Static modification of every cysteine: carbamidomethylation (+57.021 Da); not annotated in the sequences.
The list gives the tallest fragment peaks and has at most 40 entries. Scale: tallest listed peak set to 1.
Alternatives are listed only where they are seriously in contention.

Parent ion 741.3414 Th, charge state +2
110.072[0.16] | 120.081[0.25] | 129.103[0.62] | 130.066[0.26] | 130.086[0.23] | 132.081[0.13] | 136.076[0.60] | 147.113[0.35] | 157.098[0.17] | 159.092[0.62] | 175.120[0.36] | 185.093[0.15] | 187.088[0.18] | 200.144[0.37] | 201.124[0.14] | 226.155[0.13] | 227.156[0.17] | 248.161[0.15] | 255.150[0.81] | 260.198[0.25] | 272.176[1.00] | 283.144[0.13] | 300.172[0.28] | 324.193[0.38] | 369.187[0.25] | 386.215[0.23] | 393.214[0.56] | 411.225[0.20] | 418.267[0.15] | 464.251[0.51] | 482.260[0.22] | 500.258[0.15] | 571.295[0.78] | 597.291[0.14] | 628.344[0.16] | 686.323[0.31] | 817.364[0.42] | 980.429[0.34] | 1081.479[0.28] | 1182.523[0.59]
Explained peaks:
136.076  imm Y
159.092  imm W
175.120  y1
272.176  a2
300.172  b2
369.187  y3-NH3
386.215  y3
500.258  y4
571.295  y5
686.323  y6
817.364  y7
980.429  y8
1081.479  y9
1182.523  y10
Match: WLTTYMDANPNR
Probability correct: 99%
Modifications: none
Calculated mass: 1480.6769 Da
Share of listed intensity explained: 47%
Bond coverage: 9 of 11
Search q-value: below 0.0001
Species: Neurospora crassa
Measured neutral mass: 1480.668 Da

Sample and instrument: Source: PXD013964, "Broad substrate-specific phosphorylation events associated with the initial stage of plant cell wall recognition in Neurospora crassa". Sample from Neurospora crassa. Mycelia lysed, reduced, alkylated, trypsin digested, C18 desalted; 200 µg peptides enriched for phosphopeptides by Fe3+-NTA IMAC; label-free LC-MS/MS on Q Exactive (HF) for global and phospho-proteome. Recorded for this sample: strain: FGSC 2489; genotype: wild type; medium: Vogel's salts, pre-grown on 2% sucrose; treatment: D-galacturonic acid + L-rhamnose; dose: 1 mM each; time: 2 minute. The peptides result from digestion with trypsin.